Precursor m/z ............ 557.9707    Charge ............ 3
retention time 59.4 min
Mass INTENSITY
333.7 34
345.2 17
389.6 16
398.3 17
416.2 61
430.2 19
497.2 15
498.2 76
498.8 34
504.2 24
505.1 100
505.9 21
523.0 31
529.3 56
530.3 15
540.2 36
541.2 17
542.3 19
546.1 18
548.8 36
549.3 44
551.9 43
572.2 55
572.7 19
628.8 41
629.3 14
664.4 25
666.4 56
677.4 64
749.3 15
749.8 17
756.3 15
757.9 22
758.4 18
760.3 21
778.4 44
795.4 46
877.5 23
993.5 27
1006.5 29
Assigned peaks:
345.2 → y(3) +GIR
416.2 → y(4) +A
529.3 → y(5) +L
666.4 → y(6) +H
333.7 → y(6) 2+
795.4 → y(7) +E
498.2 → y(9) 2+ +TV
677.4 → b(4)
778.4 → b(5) +T
877.5 → b(6) +V
1006.5 → b(7) +E
504.2 → b(7) 2+
572.2 → b(8) 2+ +H
628.8 → b(9) 2+ +L
664.4 → b(10) 2+ +A
749.8 → b(12) 2+ +GI
760.3 → b(5)-H2O
398.3 → y(7) 2+ or y(4)-H2O
551.9 → parent-H2O 3+
530.3 → y(5) M+1
Peptide: (tmtpro)-AEGDTVEHLAGIR
Conf.: very strong
Modifications: a TMTpro tag on the N-terminus
Monoisotopic mass: 1670.8912 Da
Explained intensity: 59%
Backbone bonds with an ion: 8 of 12
Protein's organism: Streptomyces formicae
Neutral mass: 1670.890 Da

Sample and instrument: Sample origin: Streptomyces formicae. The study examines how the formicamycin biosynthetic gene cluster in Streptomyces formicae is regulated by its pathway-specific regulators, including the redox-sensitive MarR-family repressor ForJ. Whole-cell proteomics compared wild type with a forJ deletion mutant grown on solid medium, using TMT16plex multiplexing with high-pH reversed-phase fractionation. Sample details: material: whole-cell biomass; medium: SFM agar; time: 5 days growth. Digestion protease: trypsin. Acquisition details: instrument Orbitrap Eclipse, fragmentation CID. Fragment m/z values are accurate only to about 0.5.